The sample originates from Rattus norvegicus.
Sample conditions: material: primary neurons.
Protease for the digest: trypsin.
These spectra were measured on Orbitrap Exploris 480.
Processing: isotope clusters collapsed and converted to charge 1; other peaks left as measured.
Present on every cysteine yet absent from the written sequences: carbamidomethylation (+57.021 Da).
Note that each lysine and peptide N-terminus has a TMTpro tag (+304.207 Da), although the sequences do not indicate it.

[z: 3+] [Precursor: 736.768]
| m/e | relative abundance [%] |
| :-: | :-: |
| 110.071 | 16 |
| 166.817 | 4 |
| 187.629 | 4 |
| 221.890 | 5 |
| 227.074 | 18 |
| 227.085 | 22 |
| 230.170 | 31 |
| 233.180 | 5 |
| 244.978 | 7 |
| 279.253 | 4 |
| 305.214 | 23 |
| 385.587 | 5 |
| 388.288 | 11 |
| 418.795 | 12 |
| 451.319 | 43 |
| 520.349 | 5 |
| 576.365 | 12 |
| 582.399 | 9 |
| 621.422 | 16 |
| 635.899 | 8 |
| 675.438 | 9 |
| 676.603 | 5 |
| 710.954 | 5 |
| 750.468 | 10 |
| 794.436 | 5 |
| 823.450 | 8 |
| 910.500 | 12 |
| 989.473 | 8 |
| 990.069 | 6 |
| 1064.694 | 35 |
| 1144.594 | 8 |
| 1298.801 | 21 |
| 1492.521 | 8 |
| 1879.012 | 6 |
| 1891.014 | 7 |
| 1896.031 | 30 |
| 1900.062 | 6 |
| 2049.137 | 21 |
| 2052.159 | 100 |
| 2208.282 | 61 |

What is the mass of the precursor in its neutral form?
2207.282 Da = 3 × (m/z − 1.00728).

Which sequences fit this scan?
KVLDSFCEGLK (99%)

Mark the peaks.
2208.282,prec
451.319,y1
1064.694,b4
305.214,whole tag
1298.801,b6
621.422,y3
910.500,y5
576.365,b5^2
418.795,b2^2
750.468,y4
1144.594,y7
794.436,b8^2